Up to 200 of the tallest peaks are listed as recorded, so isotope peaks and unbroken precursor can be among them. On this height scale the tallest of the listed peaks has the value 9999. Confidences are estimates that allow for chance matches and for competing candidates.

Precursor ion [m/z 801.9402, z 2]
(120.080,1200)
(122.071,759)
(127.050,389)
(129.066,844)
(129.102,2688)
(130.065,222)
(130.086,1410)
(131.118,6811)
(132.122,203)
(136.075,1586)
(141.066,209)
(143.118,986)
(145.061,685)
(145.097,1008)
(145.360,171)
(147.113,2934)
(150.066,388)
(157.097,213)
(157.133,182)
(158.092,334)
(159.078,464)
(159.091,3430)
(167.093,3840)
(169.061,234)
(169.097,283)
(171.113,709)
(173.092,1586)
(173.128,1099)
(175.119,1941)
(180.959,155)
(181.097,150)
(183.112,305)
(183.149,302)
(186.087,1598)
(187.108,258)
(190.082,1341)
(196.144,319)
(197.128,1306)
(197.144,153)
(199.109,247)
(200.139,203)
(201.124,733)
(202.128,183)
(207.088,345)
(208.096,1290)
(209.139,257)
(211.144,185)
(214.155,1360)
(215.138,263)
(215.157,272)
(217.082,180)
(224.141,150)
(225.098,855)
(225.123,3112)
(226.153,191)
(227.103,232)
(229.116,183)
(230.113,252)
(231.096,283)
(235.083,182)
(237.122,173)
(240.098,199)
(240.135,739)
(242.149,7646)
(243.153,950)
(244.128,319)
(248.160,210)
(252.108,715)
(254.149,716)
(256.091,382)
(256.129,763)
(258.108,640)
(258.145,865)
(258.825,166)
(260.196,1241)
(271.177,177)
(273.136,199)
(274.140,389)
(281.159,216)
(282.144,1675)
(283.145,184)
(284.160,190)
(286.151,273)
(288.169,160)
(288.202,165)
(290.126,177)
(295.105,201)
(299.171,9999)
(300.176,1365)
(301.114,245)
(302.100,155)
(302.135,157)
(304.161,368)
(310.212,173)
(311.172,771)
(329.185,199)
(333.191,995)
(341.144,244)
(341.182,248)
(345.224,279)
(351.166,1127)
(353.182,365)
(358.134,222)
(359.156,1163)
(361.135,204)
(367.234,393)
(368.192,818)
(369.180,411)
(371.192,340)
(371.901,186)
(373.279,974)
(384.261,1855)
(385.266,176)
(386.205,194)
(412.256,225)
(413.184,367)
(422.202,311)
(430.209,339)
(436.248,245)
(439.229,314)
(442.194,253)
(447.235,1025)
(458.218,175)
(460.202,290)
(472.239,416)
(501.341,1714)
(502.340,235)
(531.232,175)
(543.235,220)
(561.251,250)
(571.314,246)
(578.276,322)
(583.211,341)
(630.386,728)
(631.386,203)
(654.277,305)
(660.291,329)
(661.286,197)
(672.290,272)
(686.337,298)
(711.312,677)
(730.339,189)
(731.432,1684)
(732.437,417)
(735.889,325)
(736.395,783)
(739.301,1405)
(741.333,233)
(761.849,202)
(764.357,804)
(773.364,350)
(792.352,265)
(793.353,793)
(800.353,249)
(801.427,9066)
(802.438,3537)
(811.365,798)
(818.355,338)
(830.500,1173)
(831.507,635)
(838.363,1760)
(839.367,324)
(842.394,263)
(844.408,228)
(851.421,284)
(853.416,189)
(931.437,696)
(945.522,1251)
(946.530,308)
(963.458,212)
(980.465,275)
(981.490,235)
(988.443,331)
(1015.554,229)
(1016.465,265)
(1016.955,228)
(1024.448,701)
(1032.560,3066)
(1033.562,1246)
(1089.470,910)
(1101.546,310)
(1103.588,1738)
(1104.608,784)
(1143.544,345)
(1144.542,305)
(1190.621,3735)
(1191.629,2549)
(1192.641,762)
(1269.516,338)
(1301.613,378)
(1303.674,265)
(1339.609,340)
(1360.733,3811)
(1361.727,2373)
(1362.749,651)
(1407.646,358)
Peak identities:
- 147.113: y1 +K
- 260.196: y2 +I
- 373.279: y3 +I
- 501.341: y4 +Q
- 630.386: y5 +E
- 731.432: y6 +T
- 830.500: y7 +V
- 945.522: y8 +D
- 1032.560: y9 +S
- 1103.588: y10 +A
- 1190.621: y11 +S
- 1360.733: y13 +GL
- 242.149: b2 +LQ
- 299.171: b3 +G
- 412.256: b4 +L
- 1101.546: b11
- 129.102: y1-H2O
- 130.086: y1-NH3
- 735.889: y14-H2O 2+
- 736.395: y14-NH3 2+
- 224.141: b2-H2O
- 225.123: b2-NH3
- 281.159: b3-H2O
- 282.144: b3-NH3
- 214.155: a2
- 271.177: a3
- 384.261: a4
- 141.066: int. SA-H2O
- 143.118: int. GL-CO
- 158.092: int. QG-CO
- 159.078: int. SA
- 171.113: int. GL
- 173.128: int. LS-CO
- 183.112: int. LS-H2O
- 186.087: int. QG
- 201.124: int. LS
- 230.113: int. EQ-CO
- 231.096: int. TE
- 240.098: int. EQ-H2O
- 240.135: int. GLS-H2O
- 258.108: int. EQ
- 258.145: int. GLS
- 302.135: int. SDV
- 341.144: int. TEQ-H2O
- 353.182: int. EQI-H2O
- 359.156: int. TEQ
- 361.135: int. SASD
- 371.192: int. EQI
- 386.205: int. QGLS
- 472.239: int. TEQI
- 202.128: int. LS isotope
- 215.157: a2 isotope
- 243.153: b2 isotope
- 283.145: b3-NH3 isotope
- 300.176: b3 isotope
- 385.266: a4 isotope
- 502.340: y4 isotope
- 631.386: y5 isotope
- 732.437: y6 isotope
- 831.507: y7 isotope
- 946.530: y8 isotope
- 1033.562: y9 isotope
- 1191.629: y11 isotope
- 1192.641: y11 2nd isotope
- 1361.727: y13 isotope
Leading candidate: LQGLSASDVTEQIIK picked at isotope +1
Estimated confidence: 90%
Chemical formula: C69H120N18O25; Source protein: Methyl-CpG-binding domain protein 2 (MBD2, Q9UBB5); Species: Homo sapiens; Precursor neutral mass: 1601.866 Da (M+1 peak); Stretches of unproven order: L1-Q2

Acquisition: The biological material was derived from Homo sapiens. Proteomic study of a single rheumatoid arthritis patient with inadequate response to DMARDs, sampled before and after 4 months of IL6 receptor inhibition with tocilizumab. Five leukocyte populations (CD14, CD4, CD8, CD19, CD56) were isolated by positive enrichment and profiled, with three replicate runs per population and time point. Sample conditions: clinical group: rheumatoid arthritis; material: CD8+ T cells; treatment: tocilizumab; time: 4 months; method: LC-MS/MS Q Exactive. The protease used was trypsin. Acquired with HCD fragmentation.